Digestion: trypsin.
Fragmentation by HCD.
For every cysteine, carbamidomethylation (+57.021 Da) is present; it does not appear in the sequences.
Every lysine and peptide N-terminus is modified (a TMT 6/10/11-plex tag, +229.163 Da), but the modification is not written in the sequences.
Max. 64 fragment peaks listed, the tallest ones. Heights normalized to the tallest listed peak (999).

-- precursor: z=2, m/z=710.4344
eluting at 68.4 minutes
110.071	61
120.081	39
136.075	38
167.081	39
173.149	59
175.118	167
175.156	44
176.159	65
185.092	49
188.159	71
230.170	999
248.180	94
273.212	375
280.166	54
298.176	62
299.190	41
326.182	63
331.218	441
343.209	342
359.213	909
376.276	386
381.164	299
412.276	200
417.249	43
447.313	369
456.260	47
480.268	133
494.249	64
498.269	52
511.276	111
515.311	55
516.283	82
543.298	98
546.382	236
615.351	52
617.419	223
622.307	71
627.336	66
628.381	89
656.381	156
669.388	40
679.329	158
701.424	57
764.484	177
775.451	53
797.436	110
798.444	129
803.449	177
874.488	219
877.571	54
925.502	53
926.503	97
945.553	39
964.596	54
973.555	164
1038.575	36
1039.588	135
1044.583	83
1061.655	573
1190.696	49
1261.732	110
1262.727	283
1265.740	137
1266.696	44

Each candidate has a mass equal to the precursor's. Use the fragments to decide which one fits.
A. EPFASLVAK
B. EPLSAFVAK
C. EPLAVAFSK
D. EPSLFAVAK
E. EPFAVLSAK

(D)
b and y ions matched to peaks: 10 for A, 12 for B, 6 for C, 16 for D and 8 for E.

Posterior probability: 0.99
Peak labels: 376.28 (y(1)); 447.31 (y(2)); 546.38 (y(3)); 617.42 (y(4)); 764.48 (y(5)); 877.57 (y(6)); 964.60 (y(7)); 1061.66 (y(8)); 359.21 (b(1)); 456.26 (b(2)); 543.30 (b(3)); 656.38 (b(4)); 803.45 (b(5)); 874.49 (b(6)); 973.56 (b(7)); 1044.58 (b(8)); 331.22 (a(1)); 775.45 (a(5)); 701.42 (parent-H2O^2); 167.08 (PS-H2O internal); 185.09 (PS internal); 280.17 (PSL-H2O internal); 298.18 (PSL internal); 516.28 (PSLFA internal); 615.35 (PSLFAV internal); 120.08 (imm(F)); 230.17 (intact tag)